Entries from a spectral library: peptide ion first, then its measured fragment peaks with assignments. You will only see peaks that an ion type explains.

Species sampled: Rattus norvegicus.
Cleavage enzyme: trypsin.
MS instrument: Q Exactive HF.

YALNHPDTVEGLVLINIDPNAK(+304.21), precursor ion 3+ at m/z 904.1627
110.071	4	imm(H)
136.076	7	imm(Y)
200.139	4	internal LN-CO
212.103	4	internal PN
228.134	8	internal LN
305.214	3	tag ion
341.218	5	internal LIN
343.161	3	internal NID
451.320	18	y1
522.357	16	y2
619.375	3	y3-NH3
636.400	12	y3
716.426	7	y4-NH3
733.453	100	y4
831.454	3	y5-NH3
848.479	34	y5
912.421	5	b8
961.565	7	y6
983.493	3	a9
993.477	4	b9-H2O
1011.489	9	b9
1075.607	10	y7
1140.532	10	b10
1179.537	4	b11-H2O
1197.554	40	b11
1282.643	23	a12
1292.621	5	b12-H2O
1310.639	58	b12
1381.712	5	a13
1391.689	4	b13-H2O
1409.707	33	b13
1522.791	12	b14
Posterior probability: 0.99

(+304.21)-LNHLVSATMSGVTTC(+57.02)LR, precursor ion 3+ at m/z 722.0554
110.071	61	imm(H)
175.119	7	y1
305.214	4	tag ion
418.298	6	b1
532.342	54	b2
641.406	24	a3
650.329	7	y5
652.374	5	b3-NH3
669.400	100	b3
782.484	31	b4
806.417	12	y7
881.553	14	b5
893.451	25	y8
950.574	12	b6-H2O
968.585	6	b6
1021.611	5	b7-H2O
1024.491	18	y9
1122.659	11	b8-H2O
1125.540	20	y10
1196.576	12	y11
1265.596	5	y12-H2O
1283.609	38	y12
1364.666	3	y13-H2O
1382.677	23	y13
Posterior probability: 0.99

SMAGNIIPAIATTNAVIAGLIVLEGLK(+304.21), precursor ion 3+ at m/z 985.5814
356.193	7	internal AGNI
443.171	7	b5-H2O
444.154	10	b5-NH3
451.320	79	y1
461.181	9	b5
546.270	9	a6
556.254	16	b6-H2O
557.237	22	b6-NH3
564.404	31	y2
574.265	39	b6
621.425	100	y3
670.321	22	b7-NH3
687.349	34	b7
732.457	11	y4-H2O
750.468	57	y4
855.435	6	b9
863.552	50	y5
962.620	40	y6
968.523	12	b10
1075.705	15	y7
1245.811	13	y9
1316.848	10	y10
1337.677	11	b14-H2O
1426.736	39	b15
1429.932	8	y11
1525.804	25	b16
1638.888	7	b17
Posterior probability: 0.99